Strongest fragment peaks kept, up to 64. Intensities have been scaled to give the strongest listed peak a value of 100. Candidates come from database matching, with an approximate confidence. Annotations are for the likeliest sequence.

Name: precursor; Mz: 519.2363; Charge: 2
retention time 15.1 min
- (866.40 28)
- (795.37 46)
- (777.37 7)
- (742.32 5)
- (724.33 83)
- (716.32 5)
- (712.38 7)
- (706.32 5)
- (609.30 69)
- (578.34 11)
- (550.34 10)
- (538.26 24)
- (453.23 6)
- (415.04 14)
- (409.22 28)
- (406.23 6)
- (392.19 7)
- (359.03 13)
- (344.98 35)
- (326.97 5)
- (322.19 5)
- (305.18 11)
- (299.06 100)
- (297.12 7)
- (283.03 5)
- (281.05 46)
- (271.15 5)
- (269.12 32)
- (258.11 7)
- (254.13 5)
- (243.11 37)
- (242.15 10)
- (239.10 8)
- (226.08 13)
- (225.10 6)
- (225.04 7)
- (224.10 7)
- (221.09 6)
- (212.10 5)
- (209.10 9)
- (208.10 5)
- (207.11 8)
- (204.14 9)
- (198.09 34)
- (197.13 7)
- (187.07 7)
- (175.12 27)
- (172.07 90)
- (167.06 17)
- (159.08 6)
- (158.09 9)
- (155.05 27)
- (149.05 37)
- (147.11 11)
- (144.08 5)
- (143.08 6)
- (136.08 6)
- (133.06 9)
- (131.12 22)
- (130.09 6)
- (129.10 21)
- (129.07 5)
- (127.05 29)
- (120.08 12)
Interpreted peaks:
175.12 y1 +R
322.19 y2 +F
409.22 y3 +S
538.26 y4 +E
609.30 y5 +A
724.33 y6 +D
795.37 y7 +A
866.40 y8 +A
172.07 b2 +GN
243.11 b3 +A
158.09 y1-NH3
392.19 y3-NH3
706.32 y6-H2O
155.05 b2-NH3
225.10 b3-H2O
226.08 b3-NH3
297.12 b4-NH3
144.08 a2
143.08 internal-AA
159.08 internal-AD-CO
187.07 internal-AD
258.11 internal-AAD
120.08 Imm-F
Ranking:
  GNAADAESFR	99%
Molecular formula: C42H64N14O17; Calculated mass: 1036.4574 Da; Precursor error: +0.6 ppm; Bonds covered: 8 of 9; From protein: Zinc finger protein 483 (ZNF483, Q8TF39); Protein positions: 43-52; Stretches of unproven order: G1-N2

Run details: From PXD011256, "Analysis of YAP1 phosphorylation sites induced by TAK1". Sample: Homo sapiens. Recorded for this sample: strain: HEK293T; material: cells; genotype: Flag-YAP with HA-TAK1 overexpression; extract: anti-Flag immunoprecipitate (YAP). The digestion used trypsin. Data were collected with HCD fragmentation on LTQ Orbitrap Elite.